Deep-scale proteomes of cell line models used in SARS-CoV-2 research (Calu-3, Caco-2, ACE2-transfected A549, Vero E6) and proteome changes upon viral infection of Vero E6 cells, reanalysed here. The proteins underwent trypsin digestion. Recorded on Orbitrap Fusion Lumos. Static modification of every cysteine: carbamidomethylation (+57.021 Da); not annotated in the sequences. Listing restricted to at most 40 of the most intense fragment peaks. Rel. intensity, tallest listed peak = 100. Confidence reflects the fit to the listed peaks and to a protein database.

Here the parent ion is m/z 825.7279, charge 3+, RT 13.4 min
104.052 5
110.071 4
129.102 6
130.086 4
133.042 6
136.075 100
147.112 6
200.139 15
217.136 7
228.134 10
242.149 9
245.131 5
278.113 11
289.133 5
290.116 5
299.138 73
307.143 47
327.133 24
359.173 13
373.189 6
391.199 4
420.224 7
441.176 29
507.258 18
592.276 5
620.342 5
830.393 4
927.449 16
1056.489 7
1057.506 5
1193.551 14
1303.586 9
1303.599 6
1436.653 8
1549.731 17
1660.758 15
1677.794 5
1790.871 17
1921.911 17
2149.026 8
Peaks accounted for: y1 = 147.112, y2 = 307.143, y3 = 420.224, y4 = 507.258, y5 = 620.342, y8 = 927.449, y10 = 1193.551, y12 = 1436.653, y13 = 1549.731, y14 = 1677.794, y15 = 1790.871, y16 = 1921.911, y18 = 2149.026, b2 = 327.133, b3 = 441.176, y1-H2O = 129.102, y1-NH3 = 130.086, y2-H2O = 289.133, y2-NH3 = 290.116, y4-H2O²⁺ = 245.131, y11-H2O = 1303.599, y14-NH3 = 1660.758, y14-H2O²⁺ = 830.393, a2 = 299.138, internal NL-CO = 200.139, internal NL = 228.134, internal IQ = 242.149, internal YN = 278.113, internal NLM = 359.173, internal MIQ = 373.189, internal YNL = 391.199, Imm-M = 104.052, Imm-H = 110.071, Imm-C(cam) = 133.042, Imm-Y = 136.075
Matches:
  YYNLMIQLDQHEGSYLSICK (very strong)
Chemical formula: C110H167N27O34S2; Monoisotopic mass: 2474.1610 Da; Share of listed intensity explained: 94%; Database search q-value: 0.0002; Stretches of unproven order: D9-Q10, H11-E12, G13-Y15